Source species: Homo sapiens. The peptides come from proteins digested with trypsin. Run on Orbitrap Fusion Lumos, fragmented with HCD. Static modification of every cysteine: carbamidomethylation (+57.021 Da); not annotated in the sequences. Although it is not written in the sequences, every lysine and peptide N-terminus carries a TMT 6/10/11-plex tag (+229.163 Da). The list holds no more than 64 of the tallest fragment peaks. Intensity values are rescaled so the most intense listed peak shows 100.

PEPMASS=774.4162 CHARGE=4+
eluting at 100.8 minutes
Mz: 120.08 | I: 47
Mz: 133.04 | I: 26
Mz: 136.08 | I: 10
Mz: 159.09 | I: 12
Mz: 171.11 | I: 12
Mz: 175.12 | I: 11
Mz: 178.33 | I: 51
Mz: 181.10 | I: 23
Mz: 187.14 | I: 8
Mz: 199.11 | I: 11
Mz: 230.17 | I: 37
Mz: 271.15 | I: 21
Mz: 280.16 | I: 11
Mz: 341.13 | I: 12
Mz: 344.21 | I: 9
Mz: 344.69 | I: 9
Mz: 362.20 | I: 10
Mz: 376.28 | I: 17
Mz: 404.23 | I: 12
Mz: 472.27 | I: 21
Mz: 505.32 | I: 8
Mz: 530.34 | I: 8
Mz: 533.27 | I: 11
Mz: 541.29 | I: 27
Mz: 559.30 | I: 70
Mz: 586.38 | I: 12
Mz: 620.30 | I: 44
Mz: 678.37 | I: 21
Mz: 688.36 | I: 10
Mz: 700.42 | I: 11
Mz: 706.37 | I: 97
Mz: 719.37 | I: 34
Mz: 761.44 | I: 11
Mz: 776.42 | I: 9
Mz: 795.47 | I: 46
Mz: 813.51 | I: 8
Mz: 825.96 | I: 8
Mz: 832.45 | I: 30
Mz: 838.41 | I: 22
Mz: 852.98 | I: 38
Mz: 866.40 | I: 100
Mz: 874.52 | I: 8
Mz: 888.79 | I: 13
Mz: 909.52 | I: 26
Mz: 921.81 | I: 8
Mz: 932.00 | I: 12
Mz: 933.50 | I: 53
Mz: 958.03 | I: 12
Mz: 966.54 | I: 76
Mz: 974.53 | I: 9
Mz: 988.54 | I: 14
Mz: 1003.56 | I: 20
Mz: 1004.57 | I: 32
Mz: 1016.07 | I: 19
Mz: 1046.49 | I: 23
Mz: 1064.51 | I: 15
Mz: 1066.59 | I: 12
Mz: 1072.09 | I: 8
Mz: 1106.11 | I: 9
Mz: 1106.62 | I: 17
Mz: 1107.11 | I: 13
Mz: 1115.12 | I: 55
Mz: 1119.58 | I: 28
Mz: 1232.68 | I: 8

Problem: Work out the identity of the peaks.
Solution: y1 = 175.12, y3 = 404.23, y4 = 533.27, y5 = 620.30, y6 = 719.37, y7 = 832.45, y8 = 933.50, y9 = 1119.58, y10 = 1232.68, y11++ = 795.47, y12++ = 852.98, y13++ = 909.52, y14++ = 966.54, y15++ = 1016.07, y16++ = 1066.59, y17++ = 1115.12, b1 = 344.21, b2 = 472.27, b3 = 559.30, b4 = 706.37, b5 = 866.40, b7 = 1064.51, b12++ = 932.00, b13++ = 988.54, y14-NH3++ = 958.03, y17-H2O++ = 1106.11, y17-NH3++ = 1106.62, b3-H2O = 541.29, b4-H2O = 688.36, b7-H2O = 1046.49, a4 = 678.37, a5 = 838.41, int. PT-CO = 171.11, int. PT-H2O = 181.10, int. PT = 199.11, int. LDK = 586.38, int. NLDK = 700.42, immonium F = 120.08, immonium C(cam) = 133.04, immonium W = 159.09, cleaved tag = 230.17

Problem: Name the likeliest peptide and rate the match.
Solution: NQSFCPTVNLDKLWTLVSEQTR (0.99)

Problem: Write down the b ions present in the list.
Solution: b1, b2, b3, b4, b5, b7, b12 and b13.

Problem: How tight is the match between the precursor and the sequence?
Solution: Error in ppm: +1.1 (calculated m/z 774.4154).

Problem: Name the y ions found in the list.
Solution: y1, y3, y4, y5, y6, y7, y8, y9, y10, y11, y12, y13, y14, y15, y16 and y17.